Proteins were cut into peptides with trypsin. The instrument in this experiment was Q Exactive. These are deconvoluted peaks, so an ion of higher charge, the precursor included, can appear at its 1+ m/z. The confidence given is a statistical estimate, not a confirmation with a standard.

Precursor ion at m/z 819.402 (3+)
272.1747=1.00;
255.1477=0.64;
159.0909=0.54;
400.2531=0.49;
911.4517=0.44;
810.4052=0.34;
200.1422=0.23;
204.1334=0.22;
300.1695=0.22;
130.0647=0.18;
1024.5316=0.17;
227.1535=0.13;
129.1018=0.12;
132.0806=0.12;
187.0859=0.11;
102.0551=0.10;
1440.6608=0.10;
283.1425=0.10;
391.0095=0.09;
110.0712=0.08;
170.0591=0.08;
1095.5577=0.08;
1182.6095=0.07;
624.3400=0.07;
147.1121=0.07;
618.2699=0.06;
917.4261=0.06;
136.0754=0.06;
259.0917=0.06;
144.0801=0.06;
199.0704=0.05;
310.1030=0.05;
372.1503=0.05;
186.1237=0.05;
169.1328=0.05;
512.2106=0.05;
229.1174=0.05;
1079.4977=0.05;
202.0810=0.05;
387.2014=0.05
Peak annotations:
ion	m/z
y(1) +K	147.1121
y(2) +G	204.1334
y(4) +PV	400.2531
y(6) +SH	624.3400
y(8) +GE	810.4052
y(9) +T	911.4517
y(10) +L	1024.5316
y(11) +A	1095.5577
y(12) +S	1182.6095
b(2) +WL	300.1695
b(3) +S	387.2014
b(8)	917.4261
y(1)-H2O	129.1018
y(2)-H2O	186.1237
a(2)	272.1747
int(NS)	202.0810
int(LD)	229.1174
int(EE)	259.0917
E immonium	102.0551
H immonium	110.0712
W immonium	159.0909
Proposed sequence: WLSTNSLDVEESALTGESHPVGK [high, 99%]
PTMs: none
Chemical formula: C106H166N28O39
Matched intensity: 66%
Observed mass: 2455.184 Da